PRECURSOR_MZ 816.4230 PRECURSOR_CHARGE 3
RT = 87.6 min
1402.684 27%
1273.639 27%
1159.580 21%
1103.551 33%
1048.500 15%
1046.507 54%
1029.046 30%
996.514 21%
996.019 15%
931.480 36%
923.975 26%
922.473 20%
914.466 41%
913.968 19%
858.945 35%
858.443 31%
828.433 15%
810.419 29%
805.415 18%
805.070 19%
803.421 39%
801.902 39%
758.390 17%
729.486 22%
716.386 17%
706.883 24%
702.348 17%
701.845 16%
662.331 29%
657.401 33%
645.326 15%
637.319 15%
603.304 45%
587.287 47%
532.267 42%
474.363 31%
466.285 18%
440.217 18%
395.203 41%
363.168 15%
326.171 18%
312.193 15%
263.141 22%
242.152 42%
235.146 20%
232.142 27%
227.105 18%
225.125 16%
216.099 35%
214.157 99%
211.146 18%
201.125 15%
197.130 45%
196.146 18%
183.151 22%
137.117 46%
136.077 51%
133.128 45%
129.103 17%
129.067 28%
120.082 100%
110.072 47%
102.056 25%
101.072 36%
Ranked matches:
  QITNFQLSIENLDQSLAHYGR: 99%
Modifications: none
Molecular formula: C107H167N31O35
Calculated mass: 2446.2241 Da
Precursor error: +9.4 ppm
Bonds covered: 17 of 20
Protein: Proto-oncogene vav (VAV1, P15498)
Location: 382-402
Protein's organism: Homo sapiens
Precursor neutral mass: 2446.247 Da
Peak labels:
- 101.072: a1
- 102.056: imm. E
- 110.072: imm. H
- 120.082: imm. F
- 136.077: imm. Y
- 201.125: internal LS
- 214.157: a2
- 216.099: internal TN
- 225.125: b2-NH3
- 232.142: y2
- 242.152: b2
- 326.171: b3-NH3
- 363.168: internal TNF
- 395.203: y3
- 440.217: b4-NH3
- 532.267: y4
- 587.287: b5-NH3
- 603.304: y5
- 637.319: y11^2+
- 701.845: y12^2+
- 702.348: y12^2+ isotope
- 716.386: y6
- 758.390: y13^2+
- 801.902: y14^2+
- 803.421: y7
- 810.419: precursor-H2O^3+
- 828.433: b7-NH3
- 858.443: y15^2+
- 858.945: y15^2+ isotope
- 913.968: y16-NH3^2+
- 914.466: b8-H2O
- 922.473: y16^2+
- 931.480: y8
- 996.019: y17^2+
- 996.514: y17^2+ isotope
- 1046.507: y9
- 1103.551: y19^2+
- 1159.580: y10
- 1273.639: y11
- 1402.684: y12

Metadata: The sample originates from Homo sapiens. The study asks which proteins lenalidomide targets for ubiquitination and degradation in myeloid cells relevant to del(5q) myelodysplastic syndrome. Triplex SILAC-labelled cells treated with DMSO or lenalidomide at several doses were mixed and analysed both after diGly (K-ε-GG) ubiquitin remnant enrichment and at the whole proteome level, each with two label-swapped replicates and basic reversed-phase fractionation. Experimental condition: extract: whole proteome; method: triplex SILAC (light/medium/heavy), basic reversed-phase fractionation, Q Exactive; silac mix: light DMSO, medium lenalidomide 1 uM, heavy lenalidomide 10 uM; fraction: 19. Digestion of the proteins employed trypsin. Fragmentation | HCD.